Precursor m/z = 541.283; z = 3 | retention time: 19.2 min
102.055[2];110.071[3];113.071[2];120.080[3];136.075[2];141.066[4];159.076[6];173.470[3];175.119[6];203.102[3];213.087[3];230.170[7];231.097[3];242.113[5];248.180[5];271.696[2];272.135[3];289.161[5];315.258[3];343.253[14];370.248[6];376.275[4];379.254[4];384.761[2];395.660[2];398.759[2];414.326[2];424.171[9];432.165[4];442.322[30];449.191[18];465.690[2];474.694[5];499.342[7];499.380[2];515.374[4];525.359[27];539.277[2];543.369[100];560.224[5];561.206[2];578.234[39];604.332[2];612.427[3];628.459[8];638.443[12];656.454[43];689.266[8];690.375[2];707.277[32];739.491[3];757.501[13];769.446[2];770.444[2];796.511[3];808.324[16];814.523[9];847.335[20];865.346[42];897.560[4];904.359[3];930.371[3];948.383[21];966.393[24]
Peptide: (tmt)-LVTITGTEEC(cam)NR (confidence 99%)
Formula: C64[13C]4H117N18[15N]O24S
Monoisotopic mass: 1620.8344 Da
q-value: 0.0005
Protein match: Putative pab1-binding protein (CTHT_0061050, G0SF74)
Position in protein: 456-467
Protein's organism: Chaetomium thermophilum
Observed mass: 1620.827 Da
Assignments:
- 102.055: imm(E)
- 141.066: TG-H2O internal
- 159.076: TG internal
- 175.119: y1
- 203.102: TE-CO internal
- 213.087: TE-H2O internal
- 230.170: whole tag
- 231.097: TE internal
- 272.135: y2-NH3
- 289.161: y2
- 315.258: a1
- 343.253: b1
- 395.660: y6-H2O²⁺
- 414.326: a2
- 424.171: y7-H2O²⁺
- 432.165: y3-NH3
- 442.322: b2
- 449.191: y3
- 474.694: y8-H2O²⁺
- 515.374: a3
- 525.359: b3-H2O
- 543.369: b3
- 560.224: y4-H2O
- 561.206: y4-NH3
- 578.234: y4
- 628.459: a4
- 638.443: b4-H2O
- 656.454: b4
- 689.266: y5-H2O
- 707.277: y5
- 739.491: b5-H2O
- 757.501: b5
- 796.511: b6-H2O
- 808.324: y6
- 814.523: b6
- 847.335: y7-H2O
- 865.346: y7
- 897.560: b7-H2O
- 948.383: y8-H2O
- 966.393: y8

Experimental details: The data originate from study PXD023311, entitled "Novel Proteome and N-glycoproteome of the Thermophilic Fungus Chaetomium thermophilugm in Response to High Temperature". Sample organism: Thermochaetoides thermophila. The sample: strain: CGMCC 3.17990; material: mycelium; medium: CCM medium; time: 3 days growth; temperature: 30, 50 and 55 °C mixed in one TMT set; fraction: 16. The digestion used trypsin. The spectra come from Q Exactive Plus, and fragmentation was by HCD.